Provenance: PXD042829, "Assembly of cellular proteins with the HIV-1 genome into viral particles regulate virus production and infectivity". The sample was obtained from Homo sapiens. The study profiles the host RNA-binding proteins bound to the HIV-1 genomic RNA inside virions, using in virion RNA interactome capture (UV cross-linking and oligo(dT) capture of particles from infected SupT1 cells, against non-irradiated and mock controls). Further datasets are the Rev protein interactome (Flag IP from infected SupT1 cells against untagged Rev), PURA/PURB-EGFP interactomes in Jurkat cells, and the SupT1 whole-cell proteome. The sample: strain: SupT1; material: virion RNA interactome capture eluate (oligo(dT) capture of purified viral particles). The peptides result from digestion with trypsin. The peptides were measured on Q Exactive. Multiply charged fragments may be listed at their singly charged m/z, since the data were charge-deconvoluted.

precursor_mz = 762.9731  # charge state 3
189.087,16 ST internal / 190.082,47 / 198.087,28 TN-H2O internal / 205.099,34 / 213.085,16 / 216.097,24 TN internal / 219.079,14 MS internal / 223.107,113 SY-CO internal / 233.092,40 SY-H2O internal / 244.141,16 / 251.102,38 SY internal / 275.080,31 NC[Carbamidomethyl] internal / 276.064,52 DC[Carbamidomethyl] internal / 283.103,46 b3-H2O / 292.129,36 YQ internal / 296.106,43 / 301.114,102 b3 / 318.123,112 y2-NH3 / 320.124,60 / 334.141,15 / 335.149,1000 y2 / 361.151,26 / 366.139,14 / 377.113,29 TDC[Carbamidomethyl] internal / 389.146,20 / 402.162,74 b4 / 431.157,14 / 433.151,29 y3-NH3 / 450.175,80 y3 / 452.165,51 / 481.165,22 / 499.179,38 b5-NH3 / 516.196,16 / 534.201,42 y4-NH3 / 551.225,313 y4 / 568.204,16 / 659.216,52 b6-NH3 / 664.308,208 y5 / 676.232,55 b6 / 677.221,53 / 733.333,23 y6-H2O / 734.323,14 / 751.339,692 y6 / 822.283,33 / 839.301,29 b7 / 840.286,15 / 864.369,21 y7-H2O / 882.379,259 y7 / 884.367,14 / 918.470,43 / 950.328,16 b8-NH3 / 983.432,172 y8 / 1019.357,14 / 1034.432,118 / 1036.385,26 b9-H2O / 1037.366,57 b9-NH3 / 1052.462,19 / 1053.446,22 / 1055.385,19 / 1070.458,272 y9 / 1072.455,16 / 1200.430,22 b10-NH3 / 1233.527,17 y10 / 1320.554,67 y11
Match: N[Deamidated]GQTNC[Carbamidomethyl]YQSYSTMSITDC[Carbamidomethyl]R
Estimated confidence: favoured, 70%
Close rivals: NGQ[Deamidated]TNC[Carbamidomethyl]YQSYSTMSITDC[Carbamidomethyl]R [outside chance, 20%]